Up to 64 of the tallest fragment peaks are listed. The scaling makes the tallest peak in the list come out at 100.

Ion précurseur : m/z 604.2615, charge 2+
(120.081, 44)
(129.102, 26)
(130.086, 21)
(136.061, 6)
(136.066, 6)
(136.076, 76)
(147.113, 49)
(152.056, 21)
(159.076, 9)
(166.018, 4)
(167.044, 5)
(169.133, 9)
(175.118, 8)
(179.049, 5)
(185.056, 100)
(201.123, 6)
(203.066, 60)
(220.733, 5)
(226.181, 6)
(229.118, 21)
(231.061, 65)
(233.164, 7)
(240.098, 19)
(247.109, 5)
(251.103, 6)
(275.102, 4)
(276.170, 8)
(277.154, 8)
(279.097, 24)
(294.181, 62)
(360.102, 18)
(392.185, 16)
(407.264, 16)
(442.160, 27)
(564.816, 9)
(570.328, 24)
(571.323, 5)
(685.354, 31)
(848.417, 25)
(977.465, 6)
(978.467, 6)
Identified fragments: y(1) +K = 147.11 | y(2) +F = 294.18 | y(3) +L = 407.26 | y(4) +Y = 570.33 | y(5) +D = 685.35 | y(6) +Y = 848.42 | y(7) +E = 977.47 | b(2) +DD = 231.06 | b(3) +E = 360.10 | y(1)-H2O = 129.10 | y(1)-NH3 = 130.09 | y(2)-H2O = 276.17 | y(2)-NH3 = 277.15 | a(2) = 203.07 | internal YD-CO = 251.10 | internal YD = 279.10 | internal YDY = 442.16 | Imm-F = 120.08 | Imm-Y = 136.08 | y(7) isotope = 978.47
Possible peptides:
- DDEYDYLFK (0.99)
Theoretical neutral mass: 1206.5081 Da
Matched intensity: 68%
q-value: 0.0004
Measured neutral mass: 1206.508 Da
Order taken from the database: none

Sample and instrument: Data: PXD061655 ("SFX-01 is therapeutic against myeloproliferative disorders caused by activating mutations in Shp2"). Biological source: Mus musculus. Protease used: trypsin. Source instrument: Q Exactive.